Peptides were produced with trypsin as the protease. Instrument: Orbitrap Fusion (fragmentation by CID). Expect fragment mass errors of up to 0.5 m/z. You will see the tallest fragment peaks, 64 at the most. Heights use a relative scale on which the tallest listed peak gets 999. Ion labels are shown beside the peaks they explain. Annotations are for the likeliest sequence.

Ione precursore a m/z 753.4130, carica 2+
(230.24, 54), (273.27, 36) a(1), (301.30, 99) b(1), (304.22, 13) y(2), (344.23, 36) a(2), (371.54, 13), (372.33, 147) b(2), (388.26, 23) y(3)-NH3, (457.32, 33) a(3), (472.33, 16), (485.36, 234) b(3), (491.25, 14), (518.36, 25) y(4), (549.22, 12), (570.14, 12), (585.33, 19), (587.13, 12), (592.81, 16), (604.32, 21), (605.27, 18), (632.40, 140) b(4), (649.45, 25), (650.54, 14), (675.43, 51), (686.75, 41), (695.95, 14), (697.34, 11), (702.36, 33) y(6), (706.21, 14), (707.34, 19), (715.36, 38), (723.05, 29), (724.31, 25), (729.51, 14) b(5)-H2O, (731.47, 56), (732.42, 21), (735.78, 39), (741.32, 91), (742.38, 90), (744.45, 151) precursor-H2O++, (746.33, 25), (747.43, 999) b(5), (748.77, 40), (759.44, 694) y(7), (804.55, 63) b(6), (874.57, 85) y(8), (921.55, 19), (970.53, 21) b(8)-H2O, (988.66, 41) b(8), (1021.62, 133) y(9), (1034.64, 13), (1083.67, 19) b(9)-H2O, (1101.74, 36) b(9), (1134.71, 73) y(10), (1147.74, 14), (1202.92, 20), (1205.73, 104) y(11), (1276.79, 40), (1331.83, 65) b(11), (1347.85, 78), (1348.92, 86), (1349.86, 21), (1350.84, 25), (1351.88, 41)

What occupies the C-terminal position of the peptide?
R (arginine).

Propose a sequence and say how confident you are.
[TMT6plex]-AALFDGPSLTER - high

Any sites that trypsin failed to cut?
No missed cleavages.

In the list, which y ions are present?
y2, y4, y6, y7, y8, y9, y10 and y11.